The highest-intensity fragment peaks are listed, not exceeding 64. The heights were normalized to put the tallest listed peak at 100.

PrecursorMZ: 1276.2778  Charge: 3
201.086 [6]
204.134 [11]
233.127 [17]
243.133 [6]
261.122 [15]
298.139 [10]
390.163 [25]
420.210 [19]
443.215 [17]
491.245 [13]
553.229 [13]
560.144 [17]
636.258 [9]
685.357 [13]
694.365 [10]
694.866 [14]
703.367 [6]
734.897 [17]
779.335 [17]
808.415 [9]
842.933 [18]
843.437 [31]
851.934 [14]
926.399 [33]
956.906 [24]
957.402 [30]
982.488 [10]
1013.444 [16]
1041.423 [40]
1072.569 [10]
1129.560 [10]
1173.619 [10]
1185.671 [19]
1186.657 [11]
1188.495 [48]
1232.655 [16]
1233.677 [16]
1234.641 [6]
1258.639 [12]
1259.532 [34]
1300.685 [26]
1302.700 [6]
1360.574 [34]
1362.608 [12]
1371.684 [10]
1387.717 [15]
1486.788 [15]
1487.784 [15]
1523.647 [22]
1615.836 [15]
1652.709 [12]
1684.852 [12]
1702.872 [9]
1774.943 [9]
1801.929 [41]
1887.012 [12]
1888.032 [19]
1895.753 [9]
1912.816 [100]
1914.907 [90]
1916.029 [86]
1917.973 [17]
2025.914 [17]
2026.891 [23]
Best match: AEIELFVNRLDSVESVLPYEYTAFDFC[Carbamidomethyl]QASEGK
Estimated probability: 99%
PTMs: carbamidomethylation on C27; Monoisotopic mass: 3825.8084 Da; Mass error: +0.8 ppm; Share of listed intensity explained: 68%; Cleavages seen: 23 of 32; Protein: Transmembrane 9 superfamily member 2 (TM9SF2, Q99805); Location: 58-90; Protein's organism: Homo sapiens; Order not fixed by the main ion series: A1-E2, I3-E4, L5-F6, V7-R9, P18-Y19, C27-Q28, S30-E31, G32-K33
Assignments: {"204.134": "y_2 +GK", "420.210": "y_4 +SE", "491.245": "y_5 +A", "779.335": "y_7 +C[Carbamidomethyl]Q", "926.399": "y_8 +F", "1041.423": "y_9 +D", "1188.495": "y_10 +F", "1259.532": "y_11 +A", "1360.574": "y_12 +T", "1523.647": "y_13 +Y", "1652.709": "y_14 +E", "1912.816": "y_16 +PY", "956.906": "y_16^2", "2025.914": "y_17 +L", "1013.444": "y_17^2", "201.086": "b_2 +AE", "443.215": "b_4 +IE", "703.367": "b_6 +LF", "1072.569": "b_9 +VNR", "1185.671": "b_10 +L", "1300.685": "b_11 +D", "1387.717": "b_12 +S", "694.365": "b_12^2", "1486.788": "b_13 +V", "1615.836": "b_14 +E", "808.415": "b_14^2", "1702.872": "b_15 +S", "851.934": "b_15^2", "1801.929": "b_16 +V", "1895.753": "y_16-NH3", "685.357": "b_6-H2O", "734.897": "b_13-H2O^2", "1684.852": "b_15-H2O", "842.933": "b_15-H2O^2", "233.127": "internal-PY-CO", "243.133": "internal-EI", "261.122": "internal-PY", "390.163": "internal-PYE", "553.229": "internal-PYEY", "694.866": "b_12^2 iso1", "843.437": "b_15-H2O^2 iso1", "957.402": "y_16^2 iso1", "1487.784": "b_13 iso1"}

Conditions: The sample under study is from Homo sapiens. Sample details: strain: NB4; material: cells; medium: RPMI-1640; method: label-free nanoLC-MS/MS, Q Exactive, Top10 HCD. Digest: trypsin. Precursors were fragmented using HCD.